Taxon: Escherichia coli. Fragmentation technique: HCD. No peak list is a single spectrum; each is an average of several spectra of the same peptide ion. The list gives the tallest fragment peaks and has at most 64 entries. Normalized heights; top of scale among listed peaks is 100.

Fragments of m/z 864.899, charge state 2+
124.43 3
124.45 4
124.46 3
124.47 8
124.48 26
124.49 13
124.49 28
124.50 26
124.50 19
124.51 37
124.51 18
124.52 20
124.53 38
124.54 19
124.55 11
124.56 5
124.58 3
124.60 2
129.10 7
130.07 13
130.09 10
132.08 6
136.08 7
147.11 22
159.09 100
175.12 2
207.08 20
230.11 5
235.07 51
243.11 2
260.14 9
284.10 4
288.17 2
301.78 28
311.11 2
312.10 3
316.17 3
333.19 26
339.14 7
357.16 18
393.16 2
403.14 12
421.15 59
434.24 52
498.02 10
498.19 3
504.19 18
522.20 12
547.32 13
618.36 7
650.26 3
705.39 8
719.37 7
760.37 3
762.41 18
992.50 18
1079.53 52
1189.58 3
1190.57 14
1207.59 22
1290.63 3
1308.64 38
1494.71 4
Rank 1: M[Oxidation]SWTQSETGSAITWK
Posterior probability: 99%
Next best: none
Modified residues: oxidation on M1
Calculated monoisotopic mass: 1727.7825 Da
Share of listed intensity explained: 61%
Backbone bonds with an ion: 12 of 14
Protein's organism: Escherichia coli
Order not shown by the fragments: M1-S2, E7-T8
Annotation: y1-H2O = 129.10 | y1-NH3 = 130.09 | y1 = 147.11 | immonium W = 159.09 | a2 = 207.08 | internal-TQ = 230.11 | b2 = 235.07 | y2-NH3 = 316.17 | y2 = 333.19 | b3-CH4SO = 357.16 | a3 = 393.16 | b3-H2O = 403.14 | b3 = 421.15 | y3 = 434.24 | b4-H2O = 504.19 | b4 = 522.20 | y4 = 547.32 | y5 = 618.36 | b5 = 650.26 | y6 = 705.39 | y7 = 762.41 | y9 = 992.50 | y10 = 1079.53 | y11-H2O = 1189.58 | y11-NH3 = 1190.57 | y11 = 1207.59 | y12-H2O = 1290.63 | y12 = 1308.64 | y13 = 1494.71